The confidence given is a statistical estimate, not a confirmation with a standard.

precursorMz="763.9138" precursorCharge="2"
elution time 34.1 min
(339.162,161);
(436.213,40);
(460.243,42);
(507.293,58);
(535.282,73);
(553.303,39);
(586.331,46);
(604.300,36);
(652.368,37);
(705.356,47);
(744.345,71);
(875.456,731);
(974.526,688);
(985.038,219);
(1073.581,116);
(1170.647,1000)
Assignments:
  604.300 y5
  705.356 y6 +T
  875.456 y8 +LG
  974.526 y9 +V
  1073.581 y10 +V
  1170.647 y11 +P
  553.303 b5
  652.368 b6 +V
  339.162 b3-H2O
  436.213 b4-H2O
  535.282 b5-H2O
Proposed sequence: ELNPVVLGTSNDLR (90%)
Precursor error: +2.0 ppm | Measured neutral mass: 1525.813 Da

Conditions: Source organism: Arabidopsis thaliana. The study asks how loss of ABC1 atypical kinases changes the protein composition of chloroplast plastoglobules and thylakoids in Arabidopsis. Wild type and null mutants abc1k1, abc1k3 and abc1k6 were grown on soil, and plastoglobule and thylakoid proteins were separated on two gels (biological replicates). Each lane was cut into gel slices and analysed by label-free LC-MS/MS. Conditions of this sample: strain: Col-0; time: 2.5 weeks growth; medium: soil, 16 hour photoperiod. Peptides were produced with trypsin as the protease. The instrument used was Q Exactive.